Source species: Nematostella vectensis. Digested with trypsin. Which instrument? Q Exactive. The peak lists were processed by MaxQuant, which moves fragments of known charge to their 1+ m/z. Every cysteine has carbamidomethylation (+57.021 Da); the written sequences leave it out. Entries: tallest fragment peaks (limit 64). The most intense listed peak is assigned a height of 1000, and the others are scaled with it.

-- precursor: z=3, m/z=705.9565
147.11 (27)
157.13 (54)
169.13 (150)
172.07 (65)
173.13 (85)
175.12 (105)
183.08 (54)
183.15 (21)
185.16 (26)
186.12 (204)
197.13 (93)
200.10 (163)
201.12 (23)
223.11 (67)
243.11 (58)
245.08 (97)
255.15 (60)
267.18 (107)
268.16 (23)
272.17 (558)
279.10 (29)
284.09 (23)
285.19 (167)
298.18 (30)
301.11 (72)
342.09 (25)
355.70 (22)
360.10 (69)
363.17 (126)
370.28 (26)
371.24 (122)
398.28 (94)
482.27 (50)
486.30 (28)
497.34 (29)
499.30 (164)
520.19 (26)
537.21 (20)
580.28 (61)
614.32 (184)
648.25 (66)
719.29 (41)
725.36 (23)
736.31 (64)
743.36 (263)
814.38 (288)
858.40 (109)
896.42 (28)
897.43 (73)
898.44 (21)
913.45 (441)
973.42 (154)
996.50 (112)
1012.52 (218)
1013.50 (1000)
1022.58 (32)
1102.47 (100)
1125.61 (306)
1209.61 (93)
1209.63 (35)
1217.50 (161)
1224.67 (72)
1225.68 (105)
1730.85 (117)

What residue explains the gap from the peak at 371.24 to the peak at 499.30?
That is a gap of 128.06, so it matches glutamine (Q) (residue mass 128.06).

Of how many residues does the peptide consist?
Number of residues: 18.

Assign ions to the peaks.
{"y1 +R": 175.12, "y2 +P": 272.17, "y3 +V": 371.24, "y3^2": 186.12, "y4 +Q": 499.30, "y5 +D": 614.32, "y7 +DE": 858.40, "y8 +D": 973.42, "y9 +E": 1102.47, "y10 +D": 1217.50, "b2 +AQ": 200.10, "b3 +Y": 363.17, "b7": 736.31, "y2-NH3": 255.15, "y4-NH3": 482.27, "y6-H2O": 725.36, "b2-NH3": 183.08, "b6-NH3": 648.25, "internal GNA": 243.11, "internal DED-H2O": 342.09, "internal DED": 360.10}

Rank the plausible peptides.
AQYMGNAYDEDDEDQVPR
Confidence in the match: 99%

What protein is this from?
DnaJ homolog subfamily A member 1 (NEMVEDRAFT_v1g241689, A7RZ26), residues 378 to 395.

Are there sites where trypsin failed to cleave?
There are none.